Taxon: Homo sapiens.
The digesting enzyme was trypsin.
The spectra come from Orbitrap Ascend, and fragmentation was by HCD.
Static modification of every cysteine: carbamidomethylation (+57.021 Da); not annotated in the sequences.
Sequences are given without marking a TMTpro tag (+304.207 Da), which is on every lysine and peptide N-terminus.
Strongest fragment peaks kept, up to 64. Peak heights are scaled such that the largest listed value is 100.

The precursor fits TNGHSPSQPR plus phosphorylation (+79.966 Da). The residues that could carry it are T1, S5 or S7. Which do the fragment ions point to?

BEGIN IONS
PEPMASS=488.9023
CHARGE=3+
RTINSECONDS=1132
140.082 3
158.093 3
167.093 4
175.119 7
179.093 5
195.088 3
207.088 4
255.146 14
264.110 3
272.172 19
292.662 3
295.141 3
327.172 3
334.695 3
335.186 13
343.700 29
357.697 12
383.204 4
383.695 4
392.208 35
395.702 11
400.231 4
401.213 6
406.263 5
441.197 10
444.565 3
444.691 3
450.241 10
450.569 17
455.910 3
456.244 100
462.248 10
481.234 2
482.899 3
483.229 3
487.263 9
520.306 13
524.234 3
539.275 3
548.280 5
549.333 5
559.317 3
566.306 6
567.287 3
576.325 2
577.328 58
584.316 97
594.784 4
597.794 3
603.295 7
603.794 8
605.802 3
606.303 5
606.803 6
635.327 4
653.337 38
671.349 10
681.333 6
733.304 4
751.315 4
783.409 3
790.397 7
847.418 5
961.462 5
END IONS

The site is S5, and the peptide is written TNGHS[+79.9663]PSQPR. Checked against b5^2+ at 441.197, y4 at 487.263 and y5 at 584.316: S5 fits, no fit for S7. On the basis of b4^2+ at 357.697, b2 at 520.306 and b3 at 577.328, the site that fits is S5, not T1.

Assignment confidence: 0.99
Peak labels:
y1	175.119
y2	272.172
y3	400.231
y4	487.263
y5	584.316
y5^2+	292.662
y6	751.315
y7^2+	444.691
b1	406.263
b2	520.306
b3	577.328
b4^2+	357.697
b5^2+	441.197
y1-17	158.093
y2-17	255.146
y3-17	383.204
y5-18	566.306
y5-17	567.287
y6-98	653.337
y6-18	733.304
y6-98^2+	327.172
y7-98	790.397
y7-98^2+	395.702
y8-98	847.418
y9-98	961.462
y9-98^2+	481.234
b3-18	559.317
b5-98	783.409
b5-98^2+	392.208
b7-18^2+	524.234
b8-98^2+	548.280
a3	549.333
parent-98^3+	456.244
parent-18^3+	482.899
parent-17^3+	483.229
internal-GH-28	167.093
internal-GH	195.088